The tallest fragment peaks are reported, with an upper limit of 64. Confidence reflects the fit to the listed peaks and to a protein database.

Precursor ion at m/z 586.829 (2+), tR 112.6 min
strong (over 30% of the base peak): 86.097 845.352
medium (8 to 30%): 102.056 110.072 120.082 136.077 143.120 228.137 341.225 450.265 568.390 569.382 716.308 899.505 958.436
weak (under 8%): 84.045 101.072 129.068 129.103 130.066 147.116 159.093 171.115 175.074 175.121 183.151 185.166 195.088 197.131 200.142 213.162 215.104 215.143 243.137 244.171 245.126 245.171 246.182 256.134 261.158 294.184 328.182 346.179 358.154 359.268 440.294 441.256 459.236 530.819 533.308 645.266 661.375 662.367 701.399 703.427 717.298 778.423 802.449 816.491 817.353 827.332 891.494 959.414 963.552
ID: SSVPTFLFFK, probability 0.85
Modified residues: none
Formula: C59H85N11O14
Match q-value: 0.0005
Protein match: Glutaredoxin-3 (GLRX3, O76003)
Position in protein: 83-92
Observed mass: 1171.643 Da
Peptide ends: one end was not made by the enzyme
Ion assignments:
immonium L/I: 86.097
y7+: 899.505
immonium F: 120.082
y7++: 450.265
b3-H2O+: 256.134
y1+: 147.116
y1-H2O+: 129.103
b2+: 175.074
y6+: 802.449
PTF internal: 346.179
y3+: 441.256
y5+: 701.399
y2+: 294.184

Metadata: The biological source of the sample is Homo sapiens. Experimental condition: strain: HK-2; material: cells. The digest was prepared with trypsin. The fragmentation method was HCD, and the measurements were made on Q Exactive.